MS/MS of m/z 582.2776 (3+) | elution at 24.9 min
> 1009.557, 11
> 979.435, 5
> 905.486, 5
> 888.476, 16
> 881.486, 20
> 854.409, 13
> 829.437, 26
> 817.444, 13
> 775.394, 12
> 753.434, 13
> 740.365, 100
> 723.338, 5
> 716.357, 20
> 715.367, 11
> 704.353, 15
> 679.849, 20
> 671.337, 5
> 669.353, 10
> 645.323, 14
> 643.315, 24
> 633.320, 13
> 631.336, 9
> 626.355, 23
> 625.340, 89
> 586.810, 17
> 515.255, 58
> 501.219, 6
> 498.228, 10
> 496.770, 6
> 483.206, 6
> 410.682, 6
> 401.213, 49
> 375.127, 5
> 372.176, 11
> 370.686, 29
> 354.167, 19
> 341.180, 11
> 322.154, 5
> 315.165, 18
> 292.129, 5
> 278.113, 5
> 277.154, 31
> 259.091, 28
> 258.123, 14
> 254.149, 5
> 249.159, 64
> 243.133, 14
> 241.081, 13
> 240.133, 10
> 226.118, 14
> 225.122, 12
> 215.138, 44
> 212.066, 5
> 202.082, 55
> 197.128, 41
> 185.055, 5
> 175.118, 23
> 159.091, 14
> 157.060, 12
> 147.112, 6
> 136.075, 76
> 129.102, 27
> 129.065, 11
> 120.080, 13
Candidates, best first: {"EIEELYNNPQNPER": "99%"}
Mods: none; Formula: C74H113N21O28; Bonds covered: 9 of 13; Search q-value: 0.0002; Protein: Maltase-glucoamylase (MGAM, O43451); Protein's organism: Homo sapiens; Neutral mass: 1743.811 Da; Residues the ladder does not order: E1-I2, L5-N7, P12-E13
Peak identities:
> 1009.557, 11 ?
> 979.435, 5 ?
> 905.486, 5 ?
> 888.476, 16 ?
> 881.486, 20 ?
> 854.409, 13 y7
> 829.437, 26 ?
> 817.444, 13 ?
> 775.394, 12 ?
> 753.434, 13 ?
> 740.365, 100 y6
> 723.338, 5 y6-NH3
> 716.357, 20 ?
> 715.367, 11 ?
> 704.353, 15 ?
> 679.849, 20 ?
> 671.337, 5 ?
> 669.353, 10 ?
> 645.323, 14 ?
> 643.315, 24 y5
> 633.320, 13 ?
> 631.336, 9 ?
> 626.355, 23 ?
> 625.340, 89 ?
> 586.810, 17 ?
> 515.255, 58 y4
> 501.219, 6 b4
> 498.228, 10 y4-NH3
> 496.770, 6 ?
> 483.206, 6 b4-H2O
> 410.682, 6 ?
> 401.213, 49 y3
> 375.127, 5 ?
> 372.176, 11 b3
> 370.686, 29 y6²⁺
> 354.167, 19 b3-H2O
> 341.180, 11 ?
> 322.154, 5 ?
> 315.165, 18 ?
> 292.129, 5 ?
> 278.113, 5 ?
> 277.154, 31 ?
> 259.091, 28 ?
> 258.123, 14 ?
> 254.149, 5 ?
> 249.159, 64 ?
> 243.133, 14 b2
> 241.081, 13 ?
> 240.133, 10 ?
> 226.118, 14 ?
> 225.122, 12 b2-H2O
> 215.138, 44 a2
> 212.066, 5 ?
> 202.082, 55 ?
> 197.128, 41 ?
> 185.055, 5 ?
> 175.118, 23 y1
> 159.091, 14 ?
> 157.060, 12 ?
> 147.112, 6 ?
> 136.075, 76 imm Y
> 129.102, 27 ?
> 129.065, 11 ?
> 120.080, 13 ?

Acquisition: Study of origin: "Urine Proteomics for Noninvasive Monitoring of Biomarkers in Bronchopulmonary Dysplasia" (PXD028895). Sample origin: Homo sapiens. Experimental condition: material: urine; time: within 72 hours of birth; extract: MStern Blotting tryptic digest. The digesting enzyme was trypsin. Run on Q Exactive, fragmented with HCD.